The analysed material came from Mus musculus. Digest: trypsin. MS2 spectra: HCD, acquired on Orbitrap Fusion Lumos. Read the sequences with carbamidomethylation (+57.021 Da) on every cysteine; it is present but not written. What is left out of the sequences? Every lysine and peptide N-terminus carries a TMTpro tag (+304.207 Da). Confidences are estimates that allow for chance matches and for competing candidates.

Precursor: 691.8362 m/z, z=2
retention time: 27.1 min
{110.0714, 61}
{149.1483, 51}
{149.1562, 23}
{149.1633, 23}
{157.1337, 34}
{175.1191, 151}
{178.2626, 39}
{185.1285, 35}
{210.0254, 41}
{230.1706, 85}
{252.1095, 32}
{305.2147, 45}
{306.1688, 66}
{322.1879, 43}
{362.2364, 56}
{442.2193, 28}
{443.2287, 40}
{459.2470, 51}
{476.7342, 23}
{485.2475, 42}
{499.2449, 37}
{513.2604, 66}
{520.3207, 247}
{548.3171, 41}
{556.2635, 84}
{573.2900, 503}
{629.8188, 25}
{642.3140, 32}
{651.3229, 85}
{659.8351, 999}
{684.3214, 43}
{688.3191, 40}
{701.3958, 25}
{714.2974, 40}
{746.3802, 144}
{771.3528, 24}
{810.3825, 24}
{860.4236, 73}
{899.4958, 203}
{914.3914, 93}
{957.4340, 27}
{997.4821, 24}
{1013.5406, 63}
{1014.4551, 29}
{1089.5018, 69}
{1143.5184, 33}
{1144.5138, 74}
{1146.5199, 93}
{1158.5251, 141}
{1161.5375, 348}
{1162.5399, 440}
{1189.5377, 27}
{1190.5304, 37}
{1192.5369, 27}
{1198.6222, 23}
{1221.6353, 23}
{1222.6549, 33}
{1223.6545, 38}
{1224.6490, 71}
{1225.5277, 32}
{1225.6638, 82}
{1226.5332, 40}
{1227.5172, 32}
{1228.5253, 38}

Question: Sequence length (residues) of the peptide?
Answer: 8 amino acid residues.

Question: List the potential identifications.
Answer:
1) GWM(+15.99)DNHFR (almost certain, 99%)

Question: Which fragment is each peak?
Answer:
- 110.07: imm H
- 175.12: y1
- 305.21: whole tag
- 322.19: y2
- 362.24: b1
- 442.22: y3-NH3
- 459.25: y3
- 520.32: a2
- 548.32: b2
- 556.26: y4-NH3
- 573.29: y4
- 659.84: precursor-CH4SO^2
- 688.32: y5
- 746.38: b4-CH4SO
- 771.35: y6-CH4SO
- 810.38: b4
- 860.42: b5-CH4SO
- 957.43: y7-CH4SO
- 997.48: b6-CH4SO
- 1190.53: b7-H2O